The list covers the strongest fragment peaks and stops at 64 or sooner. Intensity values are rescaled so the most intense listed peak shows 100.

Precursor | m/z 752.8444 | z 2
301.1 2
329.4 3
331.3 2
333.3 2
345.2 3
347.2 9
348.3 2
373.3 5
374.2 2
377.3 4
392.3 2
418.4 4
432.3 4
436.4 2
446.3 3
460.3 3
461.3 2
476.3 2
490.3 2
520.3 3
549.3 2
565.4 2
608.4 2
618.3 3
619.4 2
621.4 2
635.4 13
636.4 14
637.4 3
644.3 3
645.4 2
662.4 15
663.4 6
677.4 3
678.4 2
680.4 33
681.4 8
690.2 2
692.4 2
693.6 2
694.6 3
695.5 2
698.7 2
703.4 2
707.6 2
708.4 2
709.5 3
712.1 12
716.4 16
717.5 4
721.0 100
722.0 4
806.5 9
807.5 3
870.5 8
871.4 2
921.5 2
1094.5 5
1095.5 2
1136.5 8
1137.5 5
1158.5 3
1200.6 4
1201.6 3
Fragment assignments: 347.2 (y3+) | 636.4 (y6+) | 870.5 (y8+) | 392.3 (b1+) | 520.3 (b2+) | 635.4 (b3+) | 1158.5 (b8+) | 694.6 (a4+) | 637.4 (y6+ isotope) | 871.4 (y8+ isotope)
Matches:
1. (+304.21)-SQDSM(+15.99)SSDTAR, 90%
Molecular formula: C50[13C]7H97N18[15N]O26S; Mass error: -2.4 ppm; Intensity explained: 16%; Backbone bonds with an ion: 5 of 10; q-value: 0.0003; Residues whose order the peaks leave open: S4-M5, S6-D8, T9-R11

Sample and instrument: The origin of the sample is Rattus rattus. The digestion used trypsin. Fragmentation: CID; instrument: LTQ Orbitrap Velos. Fragment masses are of low resolution, good to about 0.5 m/z.